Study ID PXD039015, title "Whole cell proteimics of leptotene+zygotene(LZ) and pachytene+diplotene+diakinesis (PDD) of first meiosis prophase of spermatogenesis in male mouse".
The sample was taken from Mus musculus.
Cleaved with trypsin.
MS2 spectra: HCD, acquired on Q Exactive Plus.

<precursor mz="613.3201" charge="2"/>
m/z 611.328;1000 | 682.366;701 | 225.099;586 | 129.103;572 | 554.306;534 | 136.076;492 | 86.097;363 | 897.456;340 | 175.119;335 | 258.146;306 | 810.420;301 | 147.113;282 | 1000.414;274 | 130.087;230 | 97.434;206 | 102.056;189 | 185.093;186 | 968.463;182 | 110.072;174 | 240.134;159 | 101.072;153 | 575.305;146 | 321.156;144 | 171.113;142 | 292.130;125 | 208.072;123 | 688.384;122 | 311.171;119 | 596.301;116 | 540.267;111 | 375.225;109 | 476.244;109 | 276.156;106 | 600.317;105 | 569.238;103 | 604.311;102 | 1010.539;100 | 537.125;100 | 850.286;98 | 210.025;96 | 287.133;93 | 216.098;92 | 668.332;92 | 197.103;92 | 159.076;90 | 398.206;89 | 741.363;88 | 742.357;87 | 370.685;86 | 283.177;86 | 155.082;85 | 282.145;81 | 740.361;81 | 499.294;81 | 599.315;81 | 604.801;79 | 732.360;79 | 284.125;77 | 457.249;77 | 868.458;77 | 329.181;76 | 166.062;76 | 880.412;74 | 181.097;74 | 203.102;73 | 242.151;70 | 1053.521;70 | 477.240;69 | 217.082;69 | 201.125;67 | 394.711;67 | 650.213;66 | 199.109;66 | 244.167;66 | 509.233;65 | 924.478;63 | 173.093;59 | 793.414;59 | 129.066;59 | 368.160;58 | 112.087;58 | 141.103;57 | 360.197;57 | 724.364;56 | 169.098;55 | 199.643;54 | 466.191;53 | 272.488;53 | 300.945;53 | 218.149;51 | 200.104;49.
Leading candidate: LGSASQAGPPGGAR (firm)
Formula: C50H84N18O18 | Intensity explained: 39% | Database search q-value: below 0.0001 | Source protein: Forkhead box protein J2 (Foxj2, Q9ES18) | Residues: 27-40 | Observed mass: 1224.626 Da | Residues whose order the peaks leave open: L1-G2, G11-A13
Peak labels:
86.097 → immonium L/I
101.072 → immonium Q
112.087 → immonium R-NH3
171.113 → b2
175.119 → y1
216.098 → int GSA
240.134 → b3-H2O
258.146 → b3
287.133 → int ASQ
311.171 → b4-H2O
329.181 → b4
360.197 → y4
398.206 → b5-H2O
457.249 → y5
554.306 → y6
604.311 → p-H2O²⁺
604.801 → p-NH3²⁺
611.328 → y7
682.366 → y8
810.420 → y9
897.456 → y10